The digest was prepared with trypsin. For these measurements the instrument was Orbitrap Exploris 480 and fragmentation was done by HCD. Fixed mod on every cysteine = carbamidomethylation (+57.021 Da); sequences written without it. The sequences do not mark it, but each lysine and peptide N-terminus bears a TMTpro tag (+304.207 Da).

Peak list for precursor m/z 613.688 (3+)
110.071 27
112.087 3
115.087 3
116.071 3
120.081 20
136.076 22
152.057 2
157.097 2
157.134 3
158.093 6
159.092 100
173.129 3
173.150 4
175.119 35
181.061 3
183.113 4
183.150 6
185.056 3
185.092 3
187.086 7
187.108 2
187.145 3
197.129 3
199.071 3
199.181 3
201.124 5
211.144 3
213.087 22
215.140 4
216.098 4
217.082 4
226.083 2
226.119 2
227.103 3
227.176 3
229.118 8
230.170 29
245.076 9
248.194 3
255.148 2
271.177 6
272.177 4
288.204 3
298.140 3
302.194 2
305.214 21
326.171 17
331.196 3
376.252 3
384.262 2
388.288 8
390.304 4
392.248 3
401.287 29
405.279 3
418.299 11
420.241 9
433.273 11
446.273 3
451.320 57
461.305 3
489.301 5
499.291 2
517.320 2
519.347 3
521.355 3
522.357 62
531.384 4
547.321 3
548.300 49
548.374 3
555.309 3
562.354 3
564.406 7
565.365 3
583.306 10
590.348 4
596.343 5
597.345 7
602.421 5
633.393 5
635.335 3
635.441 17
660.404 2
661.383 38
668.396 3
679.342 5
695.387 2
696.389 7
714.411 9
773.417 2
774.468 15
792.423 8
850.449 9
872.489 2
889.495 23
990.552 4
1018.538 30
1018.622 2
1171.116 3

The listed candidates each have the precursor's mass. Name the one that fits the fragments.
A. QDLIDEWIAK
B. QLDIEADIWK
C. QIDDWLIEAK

The answer is A.

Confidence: secure
Fragment assignments: 159.092 imm W, 199.181 internal LI-CO, 201.124 internal DL-CO, 217.082 internal DE-CO, 227.176 internal LI, 229.118 internal DL, 245.076 internal DE, 305.214 whole tag, 405.279 a1+, 433.273 b1+, 451.320 y1+, 522.357 y2+, 548.300 b2+, 633.393 a3+, 635.441 y3+, 661.383 b3+, 695.387 y9-NH3++, 774.468 b4+, 889.495 b5+, 1018.538 b6+